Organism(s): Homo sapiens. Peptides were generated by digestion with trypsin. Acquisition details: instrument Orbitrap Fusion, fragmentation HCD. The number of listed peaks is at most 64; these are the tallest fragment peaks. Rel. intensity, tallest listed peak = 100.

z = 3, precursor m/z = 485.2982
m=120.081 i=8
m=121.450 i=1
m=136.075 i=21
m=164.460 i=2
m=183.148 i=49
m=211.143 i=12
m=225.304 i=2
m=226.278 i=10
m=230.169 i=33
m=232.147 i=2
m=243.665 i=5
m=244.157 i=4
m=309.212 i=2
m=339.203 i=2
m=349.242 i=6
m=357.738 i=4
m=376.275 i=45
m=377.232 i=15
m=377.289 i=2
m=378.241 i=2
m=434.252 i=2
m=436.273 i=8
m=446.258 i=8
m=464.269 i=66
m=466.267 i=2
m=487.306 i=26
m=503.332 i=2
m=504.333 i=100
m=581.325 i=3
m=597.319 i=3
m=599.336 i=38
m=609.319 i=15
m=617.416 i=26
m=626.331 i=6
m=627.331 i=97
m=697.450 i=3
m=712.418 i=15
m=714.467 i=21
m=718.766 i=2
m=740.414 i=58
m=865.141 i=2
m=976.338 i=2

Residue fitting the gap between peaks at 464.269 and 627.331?
The gap equals 163.062 and corresponds to tyrosine (Y), which has a residue mass of 163.063.

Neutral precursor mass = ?
1452.873 Da, i.e. (m/z − 1.00728) × 3.

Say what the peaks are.
y1 +K[TMT6plex]: 376.275
y2 +Q: 504.333
y3 +I: 617.416
y3²⁺: 309.212
y4 +P: 714.467
y4²⁺: 357.738
b2 +[TMT6plex]-FS: 464.269
b3 +Y: 627.331
b4 +L: 740.414
y2-NH3: 487.306
y2-NH3²⁺: 244.157
b2-H2O: 446.258
b3-H2O: 609.319
a1: 349.242
a2: 436.273
a3: 599.336
a4: 712.418
LP-CO internal: 183.148
LP internal: 211.143
PIQ internal: 339.203
imm(F): 120.081
imm(Y): 136.075
cleaved tag: 230.169

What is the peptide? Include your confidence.
  [TMT6plex]-FSYLPIQK[TMT6plex] | high